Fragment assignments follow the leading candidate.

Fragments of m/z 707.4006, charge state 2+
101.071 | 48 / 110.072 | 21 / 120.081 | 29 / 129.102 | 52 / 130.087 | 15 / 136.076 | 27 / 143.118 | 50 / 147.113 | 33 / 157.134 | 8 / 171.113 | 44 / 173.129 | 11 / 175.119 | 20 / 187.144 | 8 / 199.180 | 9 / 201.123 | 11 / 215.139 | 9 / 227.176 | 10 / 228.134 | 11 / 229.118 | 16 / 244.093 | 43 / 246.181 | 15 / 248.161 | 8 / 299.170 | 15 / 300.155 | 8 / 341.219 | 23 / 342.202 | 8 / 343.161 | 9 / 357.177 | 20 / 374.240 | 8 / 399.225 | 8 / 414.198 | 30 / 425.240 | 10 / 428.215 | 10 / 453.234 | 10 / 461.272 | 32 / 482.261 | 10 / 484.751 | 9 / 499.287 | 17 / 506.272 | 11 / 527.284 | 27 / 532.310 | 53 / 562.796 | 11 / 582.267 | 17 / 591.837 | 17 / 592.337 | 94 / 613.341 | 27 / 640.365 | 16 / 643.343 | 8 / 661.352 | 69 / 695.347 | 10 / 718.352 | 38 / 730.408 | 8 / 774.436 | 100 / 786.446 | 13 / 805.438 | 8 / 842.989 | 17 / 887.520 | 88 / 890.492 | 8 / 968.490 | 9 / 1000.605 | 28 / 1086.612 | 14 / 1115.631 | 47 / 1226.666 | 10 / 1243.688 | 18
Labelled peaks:
147.11  y1 +K
246.18  y2 +V
374.24  y3 +Q
461.27  y4 +S
532.31  y5 +A
661.35  y6 +E
774.44  y7 +L
887.52  y8 +L
1000.61  y9 +L
1115.63  y10 +D
1243.69  y11 +Q
171.11  b2 +AV
299.17  b3 +Q
414.20  b4 +D
527.28  b5 +L
640.37  b6 +L
129.10  y1-18
130.09  y1-17
643.34  y6-18
1226.67  y11-17
613.34  y11-18^2+
143.12  a2
499.29  a5
199.18  int LL-28
201.12  int DL-28
227.18  int LL
228.13  int VQ
229.12  int DL
244.09  int QD
342.20  int DLL
343.16  int VQD
357.18  int QDL
101.07  Q immonium
Proposed sequence: AVQDLLLEASQVK (very high)
Modified residues: none; Chemical formula: C62H108N16O21; Theoretical neutral mass: 1412.7875 Da; Bonds covered: 11 of 12; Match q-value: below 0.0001; Organism: Drosophila melanogaster; Order not shown by the fragments: A1-V2

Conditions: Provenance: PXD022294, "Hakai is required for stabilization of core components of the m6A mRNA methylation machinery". Species: Drosophila melanogaster. Conditions of this sample: strain: S2R+; material: cells; genotype: control knockdown (lacZ dsRNA). Cleavage enzyme: trypsin. Instrument used: Q Exactive Plus. Fragmentation used: HCD.